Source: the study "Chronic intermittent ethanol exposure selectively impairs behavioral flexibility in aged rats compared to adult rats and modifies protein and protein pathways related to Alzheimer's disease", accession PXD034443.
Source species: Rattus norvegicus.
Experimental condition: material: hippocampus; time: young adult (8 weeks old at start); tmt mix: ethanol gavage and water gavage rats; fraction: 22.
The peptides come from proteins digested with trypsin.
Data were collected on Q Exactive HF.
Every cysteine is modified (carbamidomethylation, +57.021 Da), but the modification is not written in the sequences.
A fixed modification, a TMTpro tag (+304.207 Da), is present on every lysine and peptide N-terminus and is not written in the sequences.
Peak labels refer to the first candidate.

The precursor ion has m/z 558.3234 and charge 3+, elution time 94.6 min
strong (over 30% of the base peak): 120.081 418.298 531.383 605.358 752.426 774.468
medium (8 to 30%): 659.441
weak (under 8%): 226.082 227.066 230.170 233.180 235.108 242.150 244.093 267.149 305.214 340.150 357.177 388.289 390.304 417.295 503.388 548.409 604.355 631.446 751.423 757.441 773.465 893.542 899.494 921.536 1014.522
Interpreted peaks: [(605.358, "y3"), (752.426, "y4"), (899.494, "y5"), (1014.522, "y6"), (418.298, "b1"), (531.383, "b2"), (659.441, "b3"), (774.468, "b4"), (921.536, "b5"), (757.441, "b4-NH3"), (390.304, "a1"), (503.388, "a2"), (631.446, "a3"), (893.542, "a5"), (242.150, "internal LQ"), (244.093, "internal QD"), (357.177, "internal LQD"), (120.081, "Imm-F"), (305.214, "whole tag")]
Possible identities:
1. LLQDFFN(-17.03)GK - 0.75
Observed mass: 1671.948 Da